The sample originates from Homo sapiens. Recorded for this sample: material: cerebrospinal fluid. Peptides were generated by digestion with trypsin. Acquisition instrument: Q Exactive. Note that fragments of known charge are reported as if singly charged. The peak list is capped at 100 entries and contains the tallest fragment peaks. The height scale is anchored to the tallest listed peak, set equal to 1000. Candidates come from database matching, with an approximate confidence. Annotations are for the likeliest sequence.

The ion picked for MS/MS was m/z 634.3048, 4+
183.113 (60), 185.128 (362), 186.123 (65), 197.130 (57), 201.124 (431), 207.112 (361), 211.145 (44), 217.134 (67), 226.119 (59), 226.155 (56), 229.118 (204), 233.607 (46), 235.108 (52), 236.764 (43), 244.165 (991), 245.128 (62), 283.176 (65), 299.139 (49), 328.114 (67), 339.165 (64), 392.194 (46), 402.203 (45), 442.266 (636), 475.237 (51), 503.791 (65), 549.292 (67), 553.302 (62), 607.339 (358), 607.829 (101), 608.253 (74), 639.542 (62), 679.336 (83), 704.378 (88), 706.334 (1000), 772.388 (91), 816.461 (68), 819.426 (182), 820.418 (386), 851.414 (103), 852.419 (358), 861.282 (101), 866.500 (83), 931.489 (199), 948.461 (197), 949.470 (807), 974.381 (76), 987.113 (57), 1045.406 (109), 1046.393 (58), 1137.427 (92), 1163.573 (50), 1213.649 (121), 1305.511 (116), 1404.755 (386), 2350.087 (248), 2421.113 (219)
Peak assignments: 185.128 (b2) | 244.165 (a3) | 283.176 (internal PGK) | 442.266 (y4) | 553.302 (y5-NH3) | 607.339 (y11²⁺) | 816.461 (y7) | 931.489 (y8) | 1045.406 (b9) | 1213.649 (y11) | 2350.087 (y20) | 2421.113 (y21)
Ranking: {"IASFSQNC[Carbamidomethyl]DIYPGKDFVQPPTK and a sodium ion in place of a proton (+21.982 Da), position not fixed by the fragments": 0.40}
Observed mass: 2533.190 Da